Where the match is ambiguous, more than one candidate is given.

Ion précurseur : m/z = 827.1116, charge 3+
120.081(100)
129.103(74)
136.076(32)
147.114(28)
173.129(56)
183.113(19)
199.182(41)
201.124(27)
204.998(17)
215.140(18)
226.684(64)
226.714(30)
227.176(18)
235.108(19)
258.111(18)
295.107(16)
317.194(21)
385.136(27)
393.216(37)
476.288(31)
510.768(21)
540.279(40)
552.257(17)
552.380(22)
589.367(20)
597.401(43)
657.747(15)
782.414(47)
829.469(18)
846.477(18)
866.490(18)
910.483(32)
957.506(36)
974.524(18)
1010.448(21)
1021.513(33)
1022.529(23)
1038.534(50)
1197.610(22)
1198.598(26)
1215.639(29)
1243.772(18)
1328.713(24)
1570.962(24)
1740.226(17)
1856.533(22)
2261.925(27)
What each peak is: 120.081 imm(F) | 129.103 y(1)-H2O | 173.129 SL-CO internal | 1038.534 y(8) | 782.414 y(6) | 597.401 b(5) | 199.182 a(2) | 540.279 y(4) | 393.216 y(3) | 1021.513 y(8)-NH3 | 910.483 y(7) | 476.288 y(4)-CH4SO | 1215.639 b(11) | 147.114 y(1) | 385.136 PGDD internal | 201.124 SL internal | 1198.598 b(11)-NH3 | 1328.713 b(12) | 1197.610 b(11)-H2O | 510.768 y(8)-H2O++ | 235.108 FS internal | 183.113 SL-H2O internal | 866.490 b(8) | 227.176 b(2) | 846.477 y(7)-CH4SO | 258.111 QE internal
Sequence: IIKLEPGDDFSLIQQEIFM(ox)VK [0.99]
Precursor error: +2.0 ppm; Backbone bonds with an ion: 11 of 20; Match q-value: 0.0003; Species: Homo sapiens; Neutral mass: 2478.313 Da

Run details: Taxonomy: Homo sapiens. Sample details: strain: HEK293T; material: nuclear extract; extract: pull-down with biotinylated G4-containing core promoter DNA; treatment: TMPyP4; dose: 20 µM. Peptides were produced with trypsin as the protease. MS instrument: Orbitrap Exploris 480 | fragmentation: HCD.